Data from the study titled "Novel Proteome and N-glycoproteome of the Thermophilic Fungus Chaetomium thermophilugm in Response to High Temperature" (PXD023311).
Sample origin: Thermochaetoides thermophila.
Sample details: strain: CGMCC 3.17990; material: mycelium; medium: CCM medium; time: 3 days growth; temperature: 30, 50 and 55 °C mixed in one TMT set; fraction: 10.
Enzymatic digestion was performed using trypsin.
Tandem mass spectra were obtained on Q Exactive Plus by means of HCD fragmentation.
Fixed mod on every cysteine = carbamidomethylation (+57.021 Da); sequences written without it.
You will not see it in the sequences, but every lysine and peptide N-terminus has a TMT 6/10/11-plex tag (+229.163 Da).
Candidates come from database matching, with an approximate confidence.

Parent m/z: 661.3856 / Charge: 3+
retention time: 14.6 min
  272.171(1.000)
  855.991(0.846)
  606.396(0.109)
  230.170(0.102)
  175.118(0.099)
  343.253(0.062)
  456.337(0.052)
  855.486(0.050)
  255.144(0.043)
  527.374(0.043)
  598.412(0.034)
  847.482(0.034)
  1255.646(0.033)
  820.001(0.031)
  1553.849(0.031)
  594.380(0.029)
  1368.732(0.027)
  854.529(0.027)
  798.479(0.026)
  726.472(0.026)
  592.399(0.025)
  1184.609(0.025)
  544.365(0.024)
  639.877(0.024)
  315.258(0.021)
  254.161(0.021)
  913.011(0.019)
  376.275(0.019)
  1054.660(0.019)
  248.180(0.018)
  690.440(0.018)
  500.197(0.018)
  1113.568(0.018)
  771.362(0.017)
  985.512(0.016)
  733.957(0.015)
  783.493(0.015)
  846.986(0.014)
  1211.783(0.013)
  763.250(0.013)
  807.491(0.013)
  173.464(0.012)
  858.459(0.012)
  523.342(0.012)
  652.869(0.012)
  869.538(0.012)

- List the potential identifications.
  {"LLAAQQKPASEDPR": "99%"}

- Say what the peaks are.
  y1 +R 175.118 | y2 +P 272.171 | y7 771.362 | b1 +L 343.253 | b2 +L 456.337 | b3 +A 527.374 | b4 +A 598.412 | b5 +Q 726.472 | b6 +Q 854.529 | b7 +K 1211.783 | b7²⁺ 606.396 | b9²⁺ +PA 690.440 | b10²⁺ +S 733.957 | b11²⁺ +E 798.479 | b12²⁺ +D 855.991 | y2-H2O 254.161 | y2-NH3 255.144 | b12-H2O²⁺ 846.986 | b12-NH3²⁺ 847.482 | a1 315.258 | internal-PASED 500.197 | whole tag 230.170